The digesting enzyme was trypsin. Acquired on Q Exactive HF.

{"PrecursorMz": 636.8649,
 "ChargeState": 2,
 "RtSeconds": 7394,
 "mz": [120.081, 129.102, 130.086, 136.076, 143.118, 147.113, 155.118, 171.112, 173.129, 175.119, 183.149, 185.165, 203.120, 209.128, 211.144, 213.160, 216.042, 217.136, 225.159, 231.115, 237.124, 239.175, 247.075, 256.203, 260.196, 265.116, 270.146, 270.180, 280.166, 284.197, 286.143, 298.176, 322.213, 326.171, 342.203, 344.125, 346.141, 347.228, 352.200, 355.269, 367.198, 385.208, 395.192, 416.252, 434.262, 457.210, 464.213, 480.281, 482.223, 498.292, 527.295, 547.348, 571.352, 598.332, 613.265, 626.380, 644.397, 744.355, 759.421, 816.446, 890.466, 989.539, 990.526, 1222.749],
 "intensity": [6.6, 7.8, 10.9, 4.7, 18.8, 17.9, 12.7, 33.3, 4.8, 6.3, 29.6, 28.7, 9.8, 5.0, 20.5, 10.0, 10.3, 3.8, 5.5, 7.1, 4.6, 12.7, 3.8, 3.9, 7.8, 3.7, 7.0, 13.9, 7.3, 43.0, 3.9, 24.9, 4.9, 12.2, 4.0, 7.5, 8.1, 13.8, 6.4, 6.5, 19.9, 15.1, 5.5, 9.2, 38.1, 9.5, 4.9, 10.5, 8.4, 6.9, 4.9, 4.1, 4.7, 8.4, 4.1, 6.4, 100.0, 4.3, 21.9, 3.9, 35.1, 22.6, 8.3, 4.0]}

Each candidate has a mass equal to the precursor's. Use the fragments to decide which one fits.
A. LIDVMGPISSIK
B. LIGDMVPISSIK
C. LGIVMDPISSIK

Candidate C: LGIVMDPISSIK.

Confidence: confident
Peak annotations: y(1) = 147.113, y(2) = 260.196, y(3) = 347.228, y(4) = 434.262, y(5) = 547.348, y(6) = 644.397, y(7) = 759.421, y(8) = 890.466, y(9) = 989.539, b(2) = 171.112, b(3) = 284.197, y(1)-H2O = 129.102, y(1)-NH3 = 130.086, y(4)-H2O = 416.252, y(6)-H2O = 626.380, a(2) = 143.118, a(3) = 256.203, int. PI-CO = 183.149, int. IV-CO = 185.165, int. VM-CO = 203.120, int. PI = 211.144, int. IV = 213.160, int. VM = 231.115, int. MD = 247.075, int. GIV = 270.180, int. PIS-H2O = 280.166, int. PIS = 298.176, int. DPI = 326.171, int. MDP = 344.125, int. VMD = 346.141, int. PISS = 385.208, int. MDPI = 457.210, int. PISSI = 498.292